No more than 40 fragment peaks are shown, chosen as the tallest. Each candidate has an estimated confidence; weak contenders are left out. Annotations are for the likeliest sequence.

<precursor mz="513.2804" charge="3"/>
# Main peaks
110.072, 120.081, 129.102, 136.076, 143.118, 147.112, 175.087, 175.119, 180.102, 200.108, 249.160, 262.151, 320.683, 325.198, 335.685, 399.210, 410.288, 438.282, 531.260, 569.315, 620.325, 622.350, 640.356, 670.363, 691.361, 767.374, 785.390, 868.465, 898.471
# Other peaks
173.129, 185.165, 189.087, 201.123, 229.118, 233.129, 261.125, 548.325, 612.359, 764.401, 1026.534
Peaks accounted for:
- y1, 175.119
- y2, 262.151
- y3, 399.210
- y3++, 200.108
- y5, 569.315
- y6, 670.363
- y6++, 335.685
- y7, 785.390
- y8, 898.471
- y12++, 691.361
- b3, 325.198
- b4, 438.282
- b5, 640.356
- b5++, 320.683
- b7, 868.465
- b9, 1026.534
- y7-H2O, 767.374
- b5-H2O, 622.350
- a4, 410.288
- a5, 612.359
- ID-CO internal, 201.123
- ID internal, 229.118
- imm. H, 110.072
Putative peptide: RPAIW[Oxidation]IDTGIHSR - strong, 90%
Calculated mass: 1536.8161 Da
Precursor error: +2.1 ppm
Intensity explained: 65%
Bond coverage: 11 of 12
From protein: Carboxypeptidase A1 (CPA1, P15085)
Position in protein: 169-181
Neutral mass: 1536.819 Da

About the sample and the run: Proteins were subjected to digestion with trypsin.